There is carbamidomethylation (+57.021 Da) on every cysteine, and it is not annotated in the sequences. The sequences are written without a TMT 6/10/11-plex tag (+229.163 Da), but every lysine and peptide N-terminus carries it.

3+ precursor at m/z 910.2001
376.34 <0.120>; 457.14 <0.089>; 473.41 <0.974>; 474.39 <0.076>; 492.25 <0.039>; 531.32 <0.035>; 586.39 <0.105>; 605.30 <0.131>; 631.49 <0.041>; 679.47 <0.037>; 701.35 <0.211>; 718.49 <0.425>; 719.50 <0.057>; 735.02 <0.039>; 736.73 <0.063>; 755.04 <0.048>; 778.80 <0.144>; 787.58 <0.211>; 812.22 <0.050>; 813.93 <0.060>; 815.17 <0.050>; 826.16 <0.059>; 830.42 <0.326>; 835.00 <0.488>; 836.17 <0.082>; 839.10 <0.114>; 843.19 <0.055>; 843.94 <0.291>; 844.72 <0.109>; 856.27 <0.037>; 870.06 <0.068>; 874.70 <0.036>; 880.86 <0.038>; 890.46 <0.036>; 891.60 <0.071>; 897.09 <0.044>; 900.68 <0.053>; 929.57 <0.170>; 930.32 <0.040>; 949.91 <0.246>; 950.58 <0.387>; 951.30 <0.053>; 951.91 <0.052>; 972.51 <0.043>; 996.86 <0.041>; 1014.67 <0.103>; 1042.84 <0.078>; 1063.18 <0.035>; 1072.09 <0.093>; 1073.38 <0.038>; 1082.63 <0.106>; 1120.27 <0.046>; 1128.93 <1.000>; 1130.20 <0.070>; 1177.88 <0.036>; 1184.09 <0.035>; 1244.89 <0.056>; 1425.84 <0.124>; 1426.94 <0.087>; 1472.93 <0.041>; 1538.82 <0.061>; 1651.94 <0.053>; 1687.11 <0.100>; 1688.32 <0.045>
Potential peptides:
1) YVILPDSLNLDTLLVEDLPK (high)
Elemental formula: C121[13C]8H212N24[15N]2O37; Backbone bonds with an ion: 13 of 19; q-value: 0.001; Protein: Small nuclear ribonucleoprotein Sm D1 (PAPYR_10527, A0ABQ8UAQ5); Location: 325-344; Taxon: Paratrimastix pyriformis; Measured neutral mass: 2727.578 Da; Order not shown by the fragments: Y1-V2, P5-N9, T12-L13
Identified fragments: 376.34 [y1], 473.41 [y2], 492.25 [b2], 586.39 [y3], 605.30 [b3], 679.47 [b10^2+], 701.35 [y4], 718.49 [b4], 719.50 [b4 13C], 787.58 [b12^2+ or a5], 830.42 [y5], 835.00 [b13-H2O^2+], 843.94 [b13^2+], 929.57 [y6], 949.91 [b15^2+], 1014.67 [b16^2+], 1042.84 [y7], 1072.09 [b17^2+], 1128.93 [b18^2+], 1244.89 [b9], 1472.93 [b11], 1687.11 [b13]

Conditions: The sample was prepared from Paratrimastix pyriformis. Recorded for this sample: material: cells; tmt channels: differential centrifugation subcellular fractions (LOPIT). The protein sample was treated with trypsin for digestion. These are CID spectra acquired on Orbitrap Fusion. MS2 resolution: low (0.5 m/z tolerance).